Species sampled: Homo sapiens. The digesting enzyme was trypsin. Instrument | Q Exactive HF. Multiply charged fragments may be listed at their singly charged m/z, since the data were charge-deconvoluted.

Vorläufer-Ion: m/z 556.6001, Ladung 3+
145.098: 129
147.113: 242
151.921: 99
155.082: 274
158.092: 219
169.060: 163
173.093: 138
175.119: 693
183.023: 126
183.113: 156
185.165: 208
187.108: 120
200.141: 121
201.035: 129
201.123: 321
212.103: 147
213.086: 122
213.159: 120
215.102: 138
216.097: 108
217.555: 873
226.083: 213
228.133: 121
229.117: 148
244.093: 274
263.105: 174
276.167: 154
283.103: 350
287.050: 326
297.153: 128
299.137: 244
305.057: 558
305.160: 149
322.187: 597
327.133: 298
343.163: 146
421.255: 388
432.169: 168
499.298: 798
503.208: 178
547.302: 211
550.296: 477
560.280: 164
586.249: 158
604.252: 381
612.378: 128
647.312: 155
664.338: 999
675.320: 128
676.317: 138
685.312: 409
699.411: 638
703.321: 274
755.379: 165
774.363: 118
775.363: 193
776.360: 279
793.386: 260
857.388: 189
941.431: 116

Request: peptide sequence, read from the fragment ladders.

The precursor is at m/z 556.6001, its charge is 3+, and its neutral mass is 1666.778 Da.

y ions in order from the C-terminus, measured from water plus a proton (19.018):
y1 175.119: +156.101 = R
y2 322.187: +147.068 = F
y3 421.255: +99.068 = V
y4 550.296: +129.041 = E
y5 664.338: +114.042 = N
y6 793.386: +129.048 = E
From the last y ion to the whole peptide (MH+): 874.40 = an unresolved gap

The b series goes from the N-terminus, and its starting value is a proton (1.007):
b? 432.169: +431.162 = an unresolved gap
b? 503.208: +71.039 = A
b? 604.252: +101.044 = T
b? 703.321: +99.069 = V
b? 774.363: +71.042 = A

Between the cleavages of b 774.363 and y 793.386, by the precursor mass: 101.04 = T

What the steps support is <431.162>ATVATENEVFR; they leave the rest open.

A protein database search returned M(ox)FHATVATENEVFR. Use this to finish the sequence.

- M(ox)FH: calculated 431.163, observed 431.162
Whole peptide: calculated 1666.777 Da, measured 1666.778.

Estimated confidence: 99%
Peak annotations: 664.34 (y5) | 175.12 (y1) | 322.19 (y2) | 550.30 (y4) | 685.31 (b6-H2O) | 421.26 (y3) | 604.25 (b5) | 201.12 (internal-TV) | 776.36 (y6-NH3) | 155.08 (internal-AT-H2O) | 244.09 (internal-EN) | 703.32 (b6) | 793.39 (y6) | 158.09 (y1-NH3) | 226.08 (internal-EN-H2O) | 775.36 (y6-H2O) | 857.39 (b8-H2O) | 503.21 (b4) | 432.17 (b3) | 586.25 (b5-H2O) | 183.11 (internal-TV-H2O) | 647.31 (y5-NH3) | 305.16 (y2-NH3) | 229.12 (internal-EV) | 343.16 (b6-H2O++) | 173.09 (internal-AT) | 145.10 (internal-AT-CO) | 774.36 (b7) | 216.10 (internal-EN-CO)